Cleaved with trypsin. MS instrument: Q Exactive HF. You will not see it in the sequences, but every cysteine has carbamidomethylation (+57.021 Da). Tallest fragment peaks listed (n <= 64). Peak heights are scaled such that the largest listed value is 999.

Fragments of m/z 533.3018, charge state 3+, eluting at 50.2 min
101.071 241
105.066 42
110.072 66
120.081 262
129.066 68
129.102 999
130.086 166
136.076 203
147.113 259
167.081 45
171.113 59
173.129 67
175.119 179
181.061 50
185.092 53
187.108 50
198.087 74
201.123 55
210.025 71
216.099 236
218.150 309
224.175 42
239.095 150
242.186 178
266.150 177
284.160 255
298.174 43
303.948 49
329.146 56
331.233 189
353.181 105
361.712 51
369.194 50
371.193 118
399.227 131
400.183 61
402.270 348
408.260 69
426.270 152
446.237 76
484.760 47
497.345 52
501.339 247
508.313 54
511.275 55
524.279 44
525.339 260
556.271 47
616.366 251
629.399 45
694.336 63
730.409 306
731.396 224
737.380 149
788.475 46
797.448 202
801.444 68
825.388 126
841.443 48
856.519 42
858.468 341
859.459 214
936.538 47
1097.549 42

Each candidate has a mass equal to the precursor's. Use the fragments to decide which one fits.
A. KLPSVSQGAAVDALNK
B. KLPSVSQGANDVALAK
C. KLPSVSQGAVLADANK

Chosen: B (KLPSVSQGANDVALAK). Matched b and y fragment ions: 9 for A, 15 for B and 9 for C.

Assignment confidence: very high
Fragment ions: y_1 147.11, y_2 218.15, y_3 331.23, y_4 402.27, y_5 501.34, y_6 616.37, y_7 730.41, y_8 801.44, y_9 858.47, b_2 242.19, b_4 426.27, b_5 525.34, b_8 797.45, b_8++ 399.23, b_11 1097.55, y_1-H2O 129.10, y_1-NH3 130.09, y_2-NH3 201.12, y_9-NH3 841.44, y_10-H2O++ 484.76, b_2-H2O 224.18, b_4-H2O 408.26, b_5-NH3 508.31, b_6-NH3++ 298.17, b_7-H2O++ 361.71, a_5 497.35, internal GA 129.07, internal PS-H2O 167.08, internal VA 171.11, internal PS 185.09, internal SV 187.11, internal SQ-H2O 198.09, internal SQ 216.10, internal PSV-H2O 266.15, internal PSV 284.16, internal NDV 329.15, internal PSVS 371.19, internal ANDV 400.18, internal PSVSQG 556.27, imm. Q 101.07